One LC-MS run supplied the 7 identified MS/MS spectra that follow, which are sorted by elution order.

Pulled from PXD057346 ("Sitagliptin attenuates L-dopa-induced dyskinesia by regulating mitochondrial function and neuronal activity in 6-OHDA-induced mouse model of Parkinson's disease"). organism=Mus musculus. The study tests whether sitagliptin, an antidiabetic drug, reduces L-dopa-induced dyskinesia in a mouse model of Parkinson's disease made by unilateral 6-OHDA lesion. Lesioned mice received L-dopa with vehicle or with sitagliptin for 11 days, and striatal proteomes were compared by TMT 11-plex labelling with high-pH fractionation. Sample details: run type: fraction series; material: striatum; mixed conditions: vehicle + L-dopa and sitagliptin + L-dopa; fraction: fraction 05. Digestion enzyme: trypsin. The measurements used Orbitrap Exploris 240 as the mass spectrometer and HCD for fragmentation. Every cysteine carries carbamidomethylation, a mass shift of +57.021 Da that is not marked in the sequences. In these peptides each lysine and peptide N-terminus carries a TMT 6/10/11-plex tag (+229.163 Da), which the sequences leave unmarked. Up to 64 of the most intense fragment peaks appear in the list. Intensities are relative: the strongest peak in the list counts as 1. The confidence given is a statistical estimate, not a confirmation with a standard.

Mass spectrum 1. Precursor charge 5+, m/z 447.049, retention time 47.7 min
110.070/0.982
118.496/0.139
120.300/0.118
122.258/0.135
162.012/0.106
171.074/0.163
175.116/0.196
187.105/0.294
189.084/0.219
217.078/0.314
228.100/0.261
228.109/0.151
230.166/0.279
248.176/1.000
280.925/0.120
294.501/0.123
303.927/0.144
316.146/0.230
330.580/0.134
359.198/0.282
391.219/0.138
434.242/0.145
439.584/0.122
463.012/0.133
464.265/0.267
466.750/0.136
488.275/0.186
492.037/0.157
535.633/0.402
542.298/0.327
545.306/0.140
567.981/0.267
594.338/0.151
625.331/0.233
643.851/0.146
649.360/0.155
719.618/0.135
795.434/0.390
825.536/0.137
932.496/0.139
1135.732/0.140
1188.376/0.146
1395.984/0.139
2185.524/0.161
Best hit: TDVLTPAGTTIHGLHALER, probable, 90%
Mods: only the fixed ones
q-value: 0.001
Protein's organism: Mus musculus
Annotated peaks:
* 110.070 = imm. H
* 795.434 = y7
* 230.166 = cleaved tag
* 625.331 = y5
* 175.116 = y1
* 488.275 = y4
* 545.306 = b3
* 932.496 = y8
* 466.750 = y8²⁺

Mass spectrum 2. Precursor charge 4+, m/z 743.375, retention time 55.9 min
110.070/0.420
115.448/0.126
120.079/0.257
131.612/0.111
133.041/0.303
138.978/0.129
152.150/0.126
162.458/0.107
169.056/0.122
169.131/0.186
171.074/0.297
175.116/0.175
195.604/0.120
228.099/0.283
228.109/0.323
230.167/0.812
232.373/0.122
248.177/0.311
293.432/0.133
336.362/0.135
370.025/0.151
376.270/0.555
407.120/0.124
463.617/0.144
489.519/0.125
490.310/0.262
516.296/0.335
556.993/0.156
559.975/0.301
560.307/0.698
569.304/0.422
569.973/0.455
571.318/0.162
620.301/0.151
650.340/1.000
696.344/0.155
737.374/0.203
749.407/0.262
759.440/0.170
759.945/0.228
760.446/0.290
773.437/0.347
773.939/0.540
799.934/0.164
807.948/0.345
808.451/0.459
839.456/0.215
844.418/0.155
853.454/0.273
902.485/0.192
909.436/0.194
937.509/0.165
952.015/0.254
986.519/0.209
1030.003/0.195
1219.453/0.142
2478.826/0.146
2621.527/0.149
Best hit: FKRPVGSWECPVCCVCNK, probable, 90%
Mods: only the fixed ones
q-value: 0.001
Protein's organism: Mus musculus
Annotated peaks:
* 650.340 = y3
* 230.167 = cleaved tag
* 376.270 = y1
* 773.939 = b9²⁺ 13C
* 569.304 = b10³⁺
* 773.437 = b9²⁺
* 133.041 = imm. C(cam)
* 853.454 = b10²⁺
* 749.407 = y4
* 490.310 = y2
* 120.079 = imm. F
* 909.436 = y5

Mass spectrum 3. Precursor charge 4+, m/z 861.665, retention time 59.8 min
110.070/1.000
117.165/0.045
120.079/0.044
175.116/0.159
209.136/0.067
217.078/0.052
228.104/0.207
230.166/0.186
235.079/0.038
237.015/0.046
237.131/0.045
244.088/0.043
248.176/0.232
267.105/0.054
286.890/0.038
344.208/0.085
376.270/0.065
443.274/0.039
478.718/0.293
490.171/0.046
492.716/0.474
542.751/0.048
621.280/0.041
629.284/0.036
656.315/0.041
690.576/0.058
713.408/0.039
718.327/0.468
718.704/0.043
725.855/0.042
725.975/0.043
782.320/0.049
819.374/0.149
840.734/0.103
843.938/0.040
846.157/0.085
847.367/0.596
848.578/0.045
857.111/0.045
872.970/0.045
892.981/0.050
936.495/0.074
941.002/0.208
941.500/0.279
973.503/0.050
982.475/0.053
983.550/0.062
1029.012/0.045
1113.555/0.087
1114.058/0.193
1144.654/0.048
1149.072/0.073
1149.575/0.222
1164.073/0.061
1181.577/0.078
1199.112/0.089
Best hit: NVCDEHVASEEPAEKEDLLQQM[Oxidation]LER, probable, 90%
Mods: oxidation on M22
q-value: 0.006
Annotated peaks:
* 110.070 = imm. H
* 847.367 = b5
* 492.716 = b6²⁺
* 718.327 = b4
* 230.166 = cleaved tag
* 175.116 = y1
* 819.374 = a5
* 344.208 = b1
* 209.136 = int HV-CO
* 267.105 = int EH
* 217.078 = int SE
* 237.131 = int HV
* 1029.012 = y15-NH3²⁺
* 621.280 = b9²⁺
* 443.274 = b2

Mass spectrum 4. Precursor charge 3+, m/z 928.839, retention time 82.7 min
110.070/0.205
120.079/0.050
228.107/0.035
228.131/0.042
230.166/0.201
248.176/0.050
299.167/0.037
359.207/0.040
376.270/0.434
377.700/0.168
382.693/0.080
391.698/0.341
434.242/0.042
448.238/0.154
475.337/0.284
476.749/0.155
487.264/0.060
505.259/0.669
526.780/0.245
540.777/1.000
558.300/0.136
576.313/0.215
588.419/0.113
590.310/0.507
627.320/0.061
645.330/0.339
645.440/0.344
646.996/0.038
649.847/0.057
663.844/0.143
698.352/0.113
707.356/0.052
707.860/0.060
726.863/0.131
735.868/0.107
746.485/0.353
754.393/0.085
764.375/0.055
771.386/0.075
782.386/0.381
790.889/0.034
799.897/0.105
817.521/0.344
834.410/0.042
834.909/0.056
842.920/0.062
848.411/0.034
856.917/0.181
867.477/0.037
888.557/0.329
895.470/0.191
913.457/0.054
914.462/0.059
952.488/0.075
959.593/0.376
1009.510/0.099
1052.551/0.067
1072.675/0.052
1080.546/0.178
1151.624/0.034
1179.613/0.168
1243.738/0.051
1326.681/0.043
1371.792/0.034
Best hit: EQASHLGGAVFSGAGNIAAATGLVK, confident, 99%
Mods: only the fixed ones
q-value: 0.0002
Protein's organism: Mus musculus
Annotated peaks:
* 540.777 = b9²⁺
* 505.259 = b8²⁺
* 590.310 = b10²⁺
* 376.270 = y1
* 782.386 = b5
* 959.593 = y8
* 746.485 = y5
* 645.440 = y4
* 817.521 = y6
* 391.698 = b5²⁺
* 645.330 = b4
* 888.557 = y7
* 475.337 = y2
* 110.070 = imm. H
* 230.166 = cleaved tag
* 895.470 = b6
* 856.917 = b16²⁺
* 1080.546 = b9
* 1179.613 = b10
* 476.749 = b7²⁺
* 448.238 = b6²⁺
* 663.844 = b11²⁺
* 558.300 = b3
* 726.863 = b13-H2O²⁺
* 698.352 = b12-H2O²⁺
* 588.419 = y3
* 735.868 = b13²⁺
* 799.897 = b15²⁺
* 1009.510 = b8
* 754.393 = a5
* 382.693 = b5-H2O²⁺
* 771.386 = b14²⁺
* 952.488 = b7
* 1052.551 = a9
* 627.320 = b4-H2O
* 707.860 = b12²⁺ 13C
* 487.264 = b2
* 764.375 = b5-H2O
* 913.457 = b17²⁺
* 1072.675 = y9
* 707.356 = b12²⁺
* 1243.738 = y11
* 120.079 = imm. F
* 1326.681 = b11
* 228.131 = int NI
* 359.207 = b1
* 299.167 = int NIA
* 867.477 = a6
* 1151.624 = a10
* 848.411 = b16-NH3²⁺
* 1371.792 = y13
* 790.889 = b15-H2O²⁺

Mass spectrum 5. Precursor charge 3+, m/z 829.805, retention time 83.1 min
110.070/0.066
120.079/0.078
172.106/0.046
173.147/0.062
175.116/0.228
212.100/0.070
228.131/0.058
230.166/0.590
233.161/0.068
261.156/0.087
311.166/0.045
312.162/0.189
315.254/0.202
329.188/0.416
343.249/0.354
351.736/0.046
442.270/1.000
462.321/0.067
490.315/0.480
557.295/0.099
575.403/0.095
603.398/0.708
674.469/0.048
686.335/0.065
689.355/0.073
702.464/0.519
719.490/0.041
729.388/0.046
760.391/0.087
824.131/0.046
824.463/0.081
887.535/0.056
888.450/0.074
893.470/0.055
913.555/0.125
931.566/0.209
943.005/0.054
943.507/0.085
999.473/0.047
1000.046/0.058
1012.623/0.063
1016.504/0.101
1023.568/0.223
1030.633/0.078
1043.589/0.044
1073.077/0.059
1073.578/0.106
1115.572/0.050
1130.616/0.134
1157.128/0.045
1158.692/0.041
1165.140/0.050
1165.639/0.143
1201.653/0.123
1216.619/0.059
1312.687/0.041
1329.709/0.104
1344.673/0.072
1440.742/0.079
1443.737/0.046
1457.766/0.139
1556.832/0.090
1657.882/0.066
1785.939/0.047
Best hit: LFLVQTVQQASKEDIPGR, confident, 99%
Mods: only the fixed ones
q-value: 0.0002
Protein's organism: Mus musculus
Annotated peaks:
* 442.270 = y4
* 603.398 = b3
* 230.166 = cleaved tag
* 702.464 = b4
* 490.315 = b2
* 329.188 = y3
* 343.249 = b1
* 175.116 = y1
* 1023.568 = b14²⁺
* 931.566 = b6
* 315.254 = a1
* 312.162 = y3-NH3
* 1457.766 = y11
* 1130.616 = y8
* 913.555 = b6-H2O
* 1201.653 = y9
* 1073.578 = y17²⁺ 13C
* 1329.709 = y10
* 557.295 = y5
* 575.403 = a3
* 1556.832 = y12
* 261.156 = int FL
* 943.507 = y15²⁺ 13C
* 824.463 = prec-NH3³⁺ 13C
* 1440.742 = y11-NH3
* 1030.633 = b7
* 120.079 = imm. F
* 689.355 = int SKED
* 233.161 = int FL-CO
* 462.321 = a2
* 1657.882 = y13
* 686.335 = y6
* 1012.623 = b7-H2O
* 1073.077 = y17²⁺
* 228.131 = int VQ
* 893.470 = y14²⁺
* 943.005 = y15²⁺
* 674.469 = a4
* 1785.939 = y14
* 824.131 = prec-NH3³⁺
* 729.388 = y11²⁺
* 1043.589 = y7
* 1158.692 = b8
* 1312.687 = y10-NH3

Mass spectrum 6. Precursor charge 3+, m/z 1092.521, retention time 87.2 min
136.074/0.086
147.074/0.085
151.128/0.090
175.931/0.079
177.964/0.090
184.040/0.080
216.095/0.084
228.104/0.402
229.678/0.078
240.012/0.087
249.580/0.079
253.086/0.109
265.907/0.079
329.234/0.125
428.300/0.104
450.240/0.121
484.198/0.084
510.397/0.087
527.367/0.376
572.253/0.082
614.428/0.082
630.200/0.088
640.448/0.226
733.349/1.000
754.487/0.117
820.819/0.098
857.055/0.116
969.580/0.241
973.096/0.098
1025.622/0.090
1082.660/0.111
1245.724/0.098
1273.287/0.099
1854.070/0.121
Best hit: VVVLNTNLYYSNNEQTAGM[Oxidation]ADPGEQFR, probable, 90%
Mods: oxidation on M19
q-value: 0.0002
Protein's organism: Mus musculus
Annotated peaks:
* 733.349 = y6
* 527.367 = b3
* 969.580 = b7
* 640.448 = b4
* 329.234 = b1
* 450.240 = y3
* 754.487 = b5
* 1082.660 = b8
* 428.300 = b2
* 1245.724 = b9
* 136.074 = imm. Y
* 216.095 = int NT

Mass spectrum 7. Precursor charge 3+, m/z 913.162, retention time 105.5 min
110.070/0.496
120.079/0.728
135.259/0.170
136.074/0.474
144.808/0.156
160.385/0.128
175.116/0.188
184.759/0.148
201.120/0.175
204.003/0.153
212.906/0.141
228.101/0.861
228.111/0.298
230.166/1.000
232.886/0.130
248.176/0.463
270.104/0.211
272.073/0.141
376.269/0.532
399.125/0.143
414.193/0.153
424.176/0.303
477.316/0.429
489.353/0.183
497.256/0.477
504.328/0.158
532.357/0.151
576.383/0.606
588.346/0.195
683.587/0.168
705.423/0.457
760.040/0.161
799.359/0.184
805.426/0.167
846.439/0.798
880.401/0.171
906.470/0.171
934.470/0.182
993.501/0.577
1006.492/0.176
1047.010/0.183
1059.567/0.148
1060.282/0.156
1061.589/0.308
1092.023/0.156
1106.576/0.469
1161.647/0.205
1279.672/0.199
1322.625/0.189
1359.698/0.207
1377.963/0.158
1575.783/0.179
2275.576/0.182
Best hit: LSSASGNFLGETALVENLEVTK, probable, 90%
Mods: only the fixed ones
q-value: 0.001
Annotated peaks:
* 230.166 = cleaved tag
* 846.439 = b7
* 120.079 = imm. F
* 576.383 = y3
* 993.501 = b8
* 376.269 = y1
* 705.423 = y4
* 477.316 = y2
* 1061.589 = y7
* 588.346 = b4